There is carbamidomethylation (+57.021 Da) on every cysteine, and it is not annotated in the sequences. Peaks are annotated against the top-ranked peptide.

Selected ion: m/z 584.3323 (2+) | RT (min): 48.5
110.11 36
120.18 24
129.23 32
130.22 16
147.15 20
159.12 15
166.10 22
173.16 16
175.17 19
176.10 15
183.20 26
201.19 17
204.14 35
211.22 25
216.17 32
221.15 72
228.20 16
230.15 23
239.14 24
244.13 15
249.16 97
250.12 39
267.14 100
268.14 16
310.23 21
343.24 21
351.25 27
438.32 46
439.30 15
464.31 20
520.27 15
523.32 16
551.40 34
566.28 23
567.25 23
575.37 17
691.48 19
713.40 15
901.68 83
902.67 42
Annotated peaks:
y1 +K	147.15
y2 +G	204.14
y3 +F	351.25
y4 +L	464.31
y6 +VQ	691.48
y8 +PL	901.68
b2 +EH	267.14
y1-H2O	129.23
b2-H2O	249.16
a2	239.14
immonium H	110.11
immonium F	120.18
y8 isotope	902.67
Shortlist: {"EHPLVQLFGK": 0.99}
Modifications: none
Formula: C55H86N14O14
Error: +4.5 ppm
Backbone bonds with an ion: 6 of 9
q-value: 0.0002
Organism: Trypanosoma brucei
Precursor neutral mass: 1166.650 Da

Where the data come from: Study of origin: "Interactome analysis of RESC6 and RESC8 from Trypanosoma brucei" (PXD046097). Organism: Trypanosoma brucei. Sample details: strain: procyclic form 29-13; material: mitochondrial extract; extract: streptavidin pulldown of biotinylated proteins; genotype: RESC8-TurboID, RESC14 RNAi. Digested with trypsin. The fragmentation method was HCD, and the measurements were made on Orbitrap Fusion Lumos. Low-resolution MS/MS; allow 0.5 m/z on fragment masses.